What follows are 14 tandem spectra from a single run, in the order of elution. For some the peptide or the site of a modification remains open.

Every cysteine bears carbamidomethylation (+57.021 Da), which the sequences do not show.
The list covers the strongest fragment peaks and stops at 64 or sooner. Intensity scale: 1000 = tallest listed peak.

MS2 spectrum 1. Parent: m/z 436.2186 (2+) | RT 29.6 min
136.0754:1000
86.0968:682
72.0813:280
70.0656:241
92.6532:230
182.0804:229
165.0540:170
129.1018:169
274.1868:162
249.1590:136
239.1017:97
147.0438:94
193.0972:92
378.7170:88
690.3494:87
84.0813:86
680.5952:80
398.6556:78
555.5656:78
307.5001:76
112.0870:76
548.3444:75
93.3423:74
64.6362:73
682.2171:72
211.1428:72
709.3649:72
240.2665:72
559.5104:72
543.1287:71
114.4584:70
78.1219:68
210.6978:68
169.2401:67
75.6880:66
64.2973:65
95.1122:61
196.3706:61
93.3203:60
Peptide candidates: no peptide assigned

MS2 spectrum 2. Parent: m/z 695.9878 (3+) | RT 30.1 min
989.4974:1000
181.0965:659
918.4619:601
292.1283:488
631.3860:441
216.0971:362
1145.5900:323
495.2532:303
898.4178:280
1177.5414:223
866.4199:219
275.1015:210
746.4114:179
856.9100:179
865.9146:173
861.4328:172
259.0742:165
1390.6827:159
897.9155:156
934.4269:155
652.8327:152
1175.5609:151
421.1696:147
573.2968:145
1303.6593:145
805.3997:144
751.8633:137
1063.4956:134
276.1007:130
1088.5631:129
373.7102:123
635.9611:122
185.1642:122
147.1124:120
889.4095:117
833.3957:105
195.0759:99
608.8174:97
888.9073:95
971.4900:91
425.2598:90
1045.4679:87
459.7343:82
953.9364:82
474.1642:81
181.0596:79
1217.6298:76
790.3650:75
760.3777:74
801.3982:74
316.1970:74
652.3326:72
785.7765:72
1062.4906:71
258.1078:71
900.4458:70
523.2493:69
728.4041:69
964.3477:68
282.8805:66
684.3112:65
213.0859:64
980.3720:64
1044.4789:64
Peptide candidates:
#1 YQEM(ox)QSSAGVAGDDLRNTK (prob. 0.99)
Precursor mass error: -0.8 ppm
Intensity explained: 66%
Species: Sparus aurata
Order not shown by the fragments: Y1-Q2, M4-Q5, L15-T18
Assignments: 147.11 = y1+, 631.39 = y5+, 316.20 = y5++, 746.41 = y6+, 373.71 = y6++, 861.43 = y7+, 918.46 = y8+, 459.73 = y8++, 989.50 = y9+, 495.25 = y9++, 1088.56 = y10+, 1145.59 = y11+, 573.30 = y11++, 608.82 = y12++, 1303.66 = y13+, 652.33 = y13++, 1390.68 = y14+, 833.40 = y16++, 897.92 = y17++, 292.13 = b2+, 421.17 = b3+, 728.40 = y6-H2O+, 900.45 = y8-H2O+, 971.49 = y9-H2O+, 801.40 = y16-CH4SO++, 865.91 = y17-CH4SO++, 888.91 = y17-H2O++, 889.41 = y17-NH3++, 275.10 = b2-NH3+, 980.37 = b9-H2O+, 216.10 = internal-QS, 258.11 = internal-QE, 276.10 = internal-M(ox)Q, 866.42 = y17-CH4SO++ isotope, 898.42 = y17++ isotope

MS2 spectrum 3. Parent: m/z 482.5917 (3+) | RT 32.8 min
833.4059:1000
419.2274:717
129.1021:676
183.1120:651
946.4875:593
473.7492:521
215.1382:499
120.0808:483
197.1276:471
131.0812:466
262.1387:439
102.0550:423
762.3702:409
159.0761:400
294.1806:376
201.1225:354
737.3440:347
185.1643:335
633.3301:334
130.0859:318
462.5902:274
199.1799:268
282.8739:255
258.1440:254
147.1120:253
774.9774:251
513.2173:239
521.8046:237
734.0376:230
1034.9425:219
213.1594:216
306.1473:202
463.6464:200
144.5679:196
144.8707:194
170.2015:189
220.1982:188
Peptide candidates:
#1 TVADIQGGDVKTNK (prob. 0.85)
Precursor mass error: +0.8 ppm
Intensity explained: 28%
Species: Sparus aurata
Order not shown by the fragments: T1-V2, A3-I5, Q6-T12
Assignments: 147.11 = y1+, 131.08 = y2++, 946.49 = y9+, 473.75 = y9++, 201.12 = b2+, 129.10 = y1-H2O+, 130.09 = y1-NH3+, 183.11 = b2-H2O+

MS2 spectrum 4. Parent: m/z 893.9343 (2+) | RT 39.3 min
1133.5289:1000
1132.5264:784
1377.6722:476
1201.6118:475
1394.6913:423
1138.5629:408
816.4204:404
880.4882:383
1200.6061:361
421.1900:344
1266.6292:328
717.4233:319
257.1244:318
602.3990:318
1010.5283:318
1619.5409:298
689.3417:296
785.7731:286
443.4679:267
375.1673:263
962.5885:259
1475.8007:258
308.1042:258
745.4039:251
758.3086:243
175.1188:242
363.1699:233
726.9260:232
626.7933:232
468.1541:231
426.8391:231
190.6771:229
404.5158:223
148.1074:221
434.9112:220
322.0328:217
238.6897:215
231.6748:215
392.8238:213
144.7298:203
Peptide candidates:
#1 YTQQQEEYDSVLRK (prob. 0.90)
Precursor mass error: +0.4 ppm
Intensity explained: 25%
Species: Sparus aurata
Order not shown by the fragments: Y1-Q3, S10-K14
Assignments: 602.40 = y5+, 717.42 = y6+, 880.49 = y7+, 1138.56 = y9+, 1266.63 = y10+, 1394.69 = y11+, 1377.67 = y11-NH3+, 689.34 = y11-NH3++, 375.17 = b3-H2O+

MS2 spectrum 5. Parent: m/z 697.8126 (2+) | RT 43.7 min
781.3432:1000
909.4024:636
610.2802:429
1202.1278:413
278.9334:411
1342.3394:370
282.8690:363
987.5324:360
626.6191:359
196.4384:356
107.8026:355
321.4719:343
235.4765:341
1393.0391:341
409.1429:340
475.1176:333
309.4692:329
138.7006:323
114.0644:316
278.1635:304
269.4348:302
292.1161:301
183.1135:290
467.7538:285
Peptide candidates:
#1 VWAEYDPAACGR (prob. 0.55)
Assignments: 909.40 = y8+

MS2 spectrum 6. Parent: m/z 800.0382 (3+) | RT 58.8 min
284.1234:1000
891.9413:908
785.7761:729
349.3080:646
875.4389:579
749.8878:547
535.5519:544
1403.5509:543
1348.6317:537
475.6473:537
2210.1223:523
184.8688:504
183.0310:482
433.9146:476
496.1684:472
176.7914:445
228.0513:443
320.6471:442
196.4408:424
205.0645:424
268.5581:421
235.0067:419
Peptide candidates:
#1 GM(ox)EPADPDAPVLAAGDPERTNMK (prob. 0.60)
Assignments: 875.44 = y7+, 749.89 = y14++, 205.06 = b2+

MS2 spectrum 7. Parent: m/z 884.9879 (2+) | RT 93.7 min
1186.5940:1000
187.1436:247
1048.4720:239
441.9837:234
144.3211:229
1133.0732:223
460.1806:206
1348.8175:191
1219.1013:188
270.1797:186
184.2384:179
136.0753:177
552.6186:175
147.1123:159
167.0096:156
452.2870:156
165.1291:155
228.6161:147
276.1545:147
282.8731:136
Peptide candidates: no confident match

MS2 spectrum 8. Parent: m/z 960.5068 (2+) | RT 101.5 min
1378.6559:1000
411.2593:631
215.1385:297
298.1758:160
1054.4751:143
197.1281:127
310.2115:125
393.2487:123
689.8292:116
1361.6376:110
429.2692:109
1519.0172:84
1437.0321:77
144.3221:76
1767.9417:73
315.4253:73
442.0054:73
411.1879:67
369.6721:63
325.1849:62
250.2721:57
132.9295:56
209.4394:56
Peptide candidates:
#1 ITLTIPNLGNTSQQEYK (prob. 0.90)
Precursor mass error: -0.5 ppm
Intensity explained: 72%
Species: Sparus aurata
Order not shown by the fragments: I1-T2, L3-T4, P6-L8, G9-K17
Assignments: 1054.48 = y9+, 1378.66 = y12+, 689.83 = y12++, 215.14 = b2+, 429.27 = b4+, 1361.64 = y12-NH3+, 197.13 = b2-H2O+, 310.21 = b3-H2O+, 411.26 = b4-H2O+, 325.18 = internal-IPN

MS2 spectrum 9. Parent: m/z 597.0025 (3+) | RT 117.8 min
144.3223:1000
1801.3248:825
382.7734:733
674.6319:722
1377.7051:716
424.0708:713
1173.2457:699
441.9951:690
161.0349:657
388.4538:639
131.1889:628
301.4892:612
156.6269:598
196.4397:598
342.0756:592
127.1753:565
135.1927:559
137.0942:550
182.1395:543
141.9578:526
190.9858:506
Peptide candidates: none found

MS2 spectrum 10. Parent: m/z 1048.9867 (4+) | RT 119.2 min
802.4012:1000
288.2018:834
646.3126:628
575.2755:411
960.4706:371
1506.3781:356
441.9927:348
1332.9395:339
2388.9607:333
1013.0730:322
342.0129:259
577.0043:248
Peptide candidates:
#1 AQYEQIAANSRAEAETWYQQKYQEMQSSAGVAGDDLR (prob. 0.60)
Assignments: 288.20 = y2+, 575.28 = y5+, 646.31 = y6+, 802.40 = y8+, 960.47 = y10+

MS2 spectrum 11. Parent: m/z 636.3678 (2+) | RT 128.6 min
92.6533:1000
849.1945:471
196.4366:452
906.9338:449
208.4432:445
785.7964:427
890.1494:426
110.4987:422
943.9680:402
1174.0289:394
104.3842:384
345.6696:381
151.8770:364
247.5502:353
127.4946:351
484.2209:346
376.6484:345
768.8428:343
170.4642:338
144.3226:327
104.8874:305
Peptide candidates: unidentified

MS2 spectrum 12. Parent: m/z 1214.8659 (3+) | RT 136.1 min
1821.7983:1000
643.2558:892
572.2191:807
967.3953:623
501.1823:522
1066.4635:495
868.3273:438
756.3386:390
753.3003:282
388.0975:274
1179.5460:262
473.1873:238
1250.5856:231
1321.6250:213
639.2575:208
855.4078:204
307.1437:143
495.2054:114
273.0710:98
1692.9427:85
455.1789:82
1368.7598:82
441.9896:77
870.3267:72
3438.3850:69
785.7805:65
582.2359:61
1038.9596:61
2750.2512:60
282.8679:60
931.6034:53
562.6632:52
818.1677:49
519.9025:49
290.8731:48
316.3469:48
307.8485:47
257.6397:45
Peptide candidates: unknown

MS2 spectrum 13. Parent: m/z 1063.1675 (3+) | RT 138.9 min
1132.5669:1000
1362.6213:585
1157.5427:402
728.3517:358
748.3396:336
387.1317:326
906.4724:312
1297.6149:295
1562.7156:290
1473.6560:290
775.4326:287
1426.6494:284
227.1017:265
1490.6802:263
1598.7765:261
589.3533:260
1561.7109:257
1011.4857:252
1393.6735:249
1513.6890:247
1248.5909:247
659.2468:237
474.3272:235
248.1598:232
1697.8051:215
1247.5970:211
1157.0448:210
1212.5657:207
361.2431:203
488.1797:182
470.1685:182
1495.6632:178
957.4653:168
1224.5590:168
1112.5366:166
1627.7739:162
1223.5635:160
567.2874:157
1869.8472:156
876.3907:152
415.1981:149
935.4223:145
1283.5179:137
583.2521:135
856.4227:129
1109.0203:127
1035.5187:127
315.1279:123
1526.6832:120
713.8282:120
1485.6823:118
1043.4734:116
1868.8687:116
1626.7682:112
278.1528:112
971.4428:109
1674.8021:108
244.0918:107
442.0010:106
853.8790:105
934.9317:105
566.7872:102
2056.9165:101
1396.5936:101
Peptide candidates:
#1 IVDEDRPWTGQESLAQDDPEMWDLLTK (prob. 0.99)
Precursor mass error: -0.3 ppm
Intensity explained: 67%
Species: Sparus aurata
Order not shown by the fragments: I1-R6, P7-W8, G10-Q11, T26-K27
Assignments: 248.16 = y2+, 361.24 = y3+, 474.33 = y4+, 589.35 = y5+, 775.43 = y6+, 906.47 = y7+, 1035.52 = y8+, 1132.57 = y9+, 566.79 = y9++, 1247.60 = y10+, 1362.62 = y11+, 1490.68 = y12+, 1561.71 = y13+, 1674.80 = y14+, 728.35 = b6+, 1011.49 = b8+, 1112.54 = b9+, 1297.61 = b11+, 1426.65 = b12+, 713.83 = b12++, 1513.69 = b13+, 1626.77 = b14+, 1697.81 = b15+, 1473.66 = y12-NH3+, 1495.66 = b13-H2O+, 748.34 = b13-H2O++, 1485.68 = a13+, 1598.78 = a14+, 227.10 = internal-PE, 244.09 = internal-QD, 315.13 = internal-GQE, 415.20 = internal-WDL, 659.25 = internal-PEMWD, 1248.59 = y10+ isotope, 1562.72 = y13+ isotope, 1627.77 = b14+ isotope

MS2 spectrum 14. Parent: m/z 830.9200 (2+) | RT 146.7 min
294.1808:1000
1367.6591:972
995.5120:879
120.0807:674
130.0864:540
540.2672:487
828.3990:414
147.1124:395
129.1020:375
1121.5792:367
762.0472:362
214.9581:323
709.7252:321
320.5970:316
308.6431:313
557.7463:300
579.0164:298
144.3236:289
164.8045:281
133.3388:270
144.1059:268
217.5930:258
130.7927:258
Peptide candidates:
#1 (pyro)-QSLLDLARDWGEFK (prob. 0.90)
Precursor mass error: -0.1 ppm
Intensity explained: 57%
Species: Sparus aurata
Order not shown by the fragments: Q1-D5, L6-D9, W10-E12
Assignments: 147.11 = y1+, 294.18 = y2+, 1121.58 = y9+, 540.27 = b5+, 995.51 = b9+, 1367.66 = b12+, 129.10 = y1-H2O+, 130.09 = y1-NH3+, 120.08 = imm(F)

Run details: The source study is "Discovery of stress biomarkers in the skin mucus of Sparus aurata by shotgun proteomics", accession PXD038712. The material is from Sparus aurata. Recorded for this sample: material: skin mucus; treatment: hypoxia. Digestion of the proteins employed trypsin. Tandem mass spectra were obtained on Q Exactive.